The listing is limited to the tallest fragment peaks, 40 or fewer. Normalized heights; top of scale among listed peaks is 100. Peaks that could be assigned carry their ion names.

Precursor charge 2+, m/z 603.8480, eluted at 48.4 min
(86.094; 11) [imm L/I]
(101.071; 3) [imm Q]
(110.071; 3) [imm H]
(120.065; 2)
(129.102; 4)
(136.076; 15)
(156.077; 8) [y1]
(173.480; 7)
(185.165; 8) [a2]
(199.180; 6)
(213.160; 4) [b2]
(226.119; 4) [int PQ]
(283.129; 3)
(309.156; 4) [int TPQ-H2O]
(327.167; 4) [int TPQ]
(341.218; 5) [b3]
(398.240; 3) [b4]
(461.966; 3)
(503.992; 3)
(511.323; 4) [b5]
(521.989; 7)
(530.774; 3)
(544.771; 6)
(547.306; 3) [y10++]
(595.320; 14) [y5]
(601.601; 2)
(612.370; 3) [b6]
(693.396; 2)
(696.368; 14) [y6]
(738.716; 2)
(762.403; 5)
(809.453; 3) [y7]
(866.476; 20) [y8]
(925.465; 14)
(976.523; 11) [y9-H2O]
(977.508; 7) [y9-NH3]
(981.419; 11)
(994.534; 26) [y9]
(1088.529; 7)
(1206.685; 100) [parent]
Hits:
  IVQGITPQTIH [0.99]
Chemical formula: C54H91N15O16
Monoisotopic mass: 1205.6768 Da
Precursor mass error: +3.8 ppm
Share of listed intensity explained: 72%
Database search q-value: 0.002
Source protein: Transcription factor Sp3 (SP3, Q02447)
Location: 412-422
Taxon: Homo sapiens
Precursor neutral mass: 1205.681 Da
Order not shown by the fragments: P7-I10
Probably mixed in: IIDKEYYYT (2+, m/z 604.30): y1 120.065, y2 283.129, b6 762.403, b7 925.465, y7 981.419, b8 1088.529

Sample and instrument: The sample was obtained from Homo sapiens. Sample details: run type: fraction series; strain: SK-N-MC expressing HLA-A*02:01; material: cells; health: Ewing sarcoma; treatment: untreated; extract: HLA class I peptides (bb7.2 immunoprecipitation); fraction: 5. Note that the peptides were measured with no protease digestion. Measurements were performed with Orbitrap Fusion as the instrument.